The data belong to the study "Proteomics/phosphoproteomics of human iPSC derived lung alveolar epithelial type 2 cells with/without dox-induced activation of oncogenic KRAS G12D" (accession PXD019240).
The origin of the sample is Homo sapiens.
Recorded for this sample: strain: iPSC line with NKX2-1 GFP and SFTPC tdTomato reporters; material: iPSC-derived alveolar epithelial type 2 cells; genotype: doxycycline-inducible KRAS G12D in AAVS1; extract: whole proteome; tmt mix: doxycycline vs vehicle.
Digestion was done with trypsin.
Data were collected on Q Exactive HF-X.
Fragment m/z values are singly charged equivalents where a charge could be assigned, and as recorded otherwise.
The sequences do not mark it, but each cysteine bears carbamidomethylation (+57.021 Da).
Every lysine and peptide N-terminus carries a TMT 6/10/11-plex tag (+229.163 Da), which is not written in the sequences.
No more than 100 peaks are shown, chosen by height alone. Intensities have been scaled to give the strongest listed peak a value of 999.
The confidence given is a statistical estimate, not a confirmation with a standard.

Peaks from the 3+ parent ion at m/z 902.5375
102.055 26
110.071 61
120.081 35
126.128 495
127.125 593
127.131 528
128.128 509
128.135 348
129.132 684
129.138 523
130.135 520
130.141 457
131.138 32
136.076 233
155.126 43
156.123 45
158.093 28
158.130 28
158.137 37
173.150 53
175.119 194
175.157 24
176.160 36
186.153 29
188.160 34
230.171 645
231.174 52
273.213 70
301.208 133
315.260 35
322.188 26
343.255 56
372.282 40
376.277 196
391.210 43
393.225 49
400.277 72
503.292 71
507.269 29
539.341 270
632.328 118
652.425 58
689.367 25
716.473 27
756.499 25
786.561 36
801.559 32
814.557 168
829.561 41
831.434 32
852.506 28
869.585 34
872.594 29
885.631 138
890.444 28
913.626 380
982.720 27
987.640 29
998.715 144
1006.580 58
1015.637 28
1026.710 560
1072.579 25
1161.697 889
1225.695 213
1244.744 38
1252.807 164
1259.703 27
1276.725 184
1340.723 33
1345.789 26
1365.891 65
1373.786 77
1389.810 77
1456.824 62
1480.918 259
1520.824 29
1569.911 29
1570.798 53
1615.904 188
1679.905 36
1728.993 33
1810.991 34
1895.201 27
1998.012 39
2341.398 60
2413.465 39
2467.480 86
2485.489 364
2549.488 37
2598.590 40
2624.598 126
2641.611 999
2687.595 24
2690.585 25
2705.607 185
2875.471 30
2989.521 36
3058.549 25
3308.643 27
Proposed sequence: AVGKVIPELN(+0.98)GKLTGM(+15.99)AFR
Confidence in the match: near certain
Modified residues: deamidation on N10 and oxidation on M16 | Theoretical neutral mass: 2704.5918 Da | Precursor mass error: -0.4 ppm | Bonds covered: 12 of 18 | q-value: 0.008 | Source protein: Glyceraldehyde-3-phosphate dehydrogenase (GAPDH, P04406) | Location: 216-234 | Organism: Homo sapiens
What each peak is: immonium E at 102.06, immonium F at 120.08, reporter ion at 126.13, reporter ion at 127.13, reporter ion at 127.13, reporter ion at 128.13, reporter ion at 128.14, reporter ion at 129.13, reporter ion at 129.14, reporter ion at 130.14, reporter ion at 130.14, reporter ion at 131.14, y1-NH3 at 158.09, y1 at 175.12, cleaved tag at 230.17, cleaved tag+i at 231.17, a1 at 273.21, b1 at 301.21, y2 at 322.19, a2 at 372.28, y3 at 393.23, b2 at 400.28, a4 at 786.56, b4 at 814.56, a5 at 885.63, b5 at 913.63, a6 at 998.72, b6 at 1026.71, y9-CH4SO at 1161.70, y9 at 1225.70, b8 at 1252.81, y10-CH4SO at 1276.73, y10 at 1340.72, b9 at 1365.89, y11-CH4SO at 1389.81, b10 at 1480.92, y13-CH4SO at 1615.90, y13 at 1679.91, y14-CH4SO at 1728.99, b12 at 1895.20, y18-CH4SO at 2341.40, b18-CH4SO at 2467.48, precursor at 2705.61